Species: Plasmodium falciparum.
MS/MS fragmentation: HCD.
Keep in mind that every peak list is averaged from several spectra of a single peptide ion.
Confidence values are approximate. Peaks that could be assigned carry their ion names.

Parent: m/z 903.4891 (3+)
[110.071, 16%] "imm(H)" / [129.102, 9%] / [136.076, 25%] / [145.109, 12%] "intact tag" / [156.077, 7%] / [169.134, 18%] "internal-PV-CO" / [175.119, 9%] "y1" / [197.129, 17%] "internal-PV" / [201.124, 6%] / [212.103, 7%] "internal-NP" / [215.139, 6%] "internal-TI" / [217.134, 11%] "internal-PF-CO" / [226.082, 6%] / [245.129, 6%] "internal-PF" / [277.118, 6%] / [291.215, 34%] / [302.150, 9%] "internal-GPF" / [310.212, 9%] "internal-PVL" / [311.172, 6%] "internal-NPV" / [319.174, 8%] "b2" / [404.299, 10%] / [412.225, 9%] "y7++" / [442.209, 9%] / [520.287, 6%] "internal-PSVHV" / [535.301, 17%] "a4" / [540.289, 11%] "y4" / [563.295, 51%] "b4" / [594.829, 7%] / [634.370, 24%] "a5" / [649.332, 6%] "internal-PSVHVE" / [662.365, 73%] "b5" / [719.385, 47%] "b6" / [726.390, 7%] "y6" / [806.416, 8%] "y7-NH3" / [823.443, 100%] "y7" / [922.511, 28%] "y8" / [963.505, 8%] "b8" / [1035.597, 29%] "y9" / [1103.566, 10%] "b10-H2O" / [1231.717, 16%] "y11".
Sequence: [+144.1021]-SSPFVGPFGTIENPVLVPSVHVER
Est. probability: 99%
Backbone bonds with an ion: 12 of 23
Residues the ladder does not order: S1-S2, P3-F4, P7-F8, G9-N13, P14-V15, S19-V20, H21-E23